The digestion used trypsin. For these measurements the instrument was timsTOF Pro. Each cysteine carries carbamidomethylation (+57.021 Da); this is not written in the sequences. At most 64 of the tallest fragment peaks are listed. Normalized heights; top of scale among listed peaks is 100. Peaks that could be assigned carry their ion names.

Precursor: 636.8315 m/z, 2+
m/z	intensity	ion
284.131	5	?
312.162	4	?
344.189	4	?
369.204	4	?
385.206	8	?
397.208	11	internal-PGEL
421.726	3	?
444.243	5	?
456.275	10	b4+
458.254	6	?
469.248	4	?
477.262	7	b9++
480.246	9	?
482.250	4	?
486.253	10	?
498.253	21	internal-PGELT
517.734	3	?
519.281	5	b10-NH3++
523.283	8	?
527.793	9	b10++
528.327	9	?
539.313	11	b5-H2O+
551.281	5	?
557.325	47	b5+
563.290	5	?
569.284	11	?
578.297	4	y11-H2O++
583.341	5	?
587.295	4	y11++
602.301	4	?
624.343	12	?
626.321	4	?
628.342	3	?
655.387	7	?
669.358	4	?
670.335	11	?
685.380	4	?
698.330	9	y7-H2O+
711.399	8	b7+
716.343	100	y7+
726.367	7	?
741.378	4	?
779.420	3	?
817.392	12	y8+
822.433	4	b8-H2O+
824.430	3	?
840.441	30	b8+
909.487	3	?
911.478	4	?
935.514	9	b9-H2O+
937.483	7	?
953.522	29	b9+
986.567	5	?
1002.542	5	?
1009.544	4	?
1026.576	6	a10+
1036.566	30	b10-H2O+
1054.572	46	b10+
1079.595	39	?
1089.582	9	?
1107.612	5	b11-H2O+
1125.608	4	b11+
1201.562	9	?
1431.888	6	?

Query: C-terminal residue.
Glutamate, symbol E.

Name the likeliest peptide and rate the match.
* VKDLTPGELTAE | very strong, 99%

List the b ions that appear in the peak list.
b4, b5, b7, b8, b9, b10 and b11.

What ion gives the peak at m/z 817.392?
The identity of the m/z 817.392 peak is y8+: the last 8 residues (TPGELTAE), charge 1+.

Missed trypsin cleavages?
n = 1; after K2.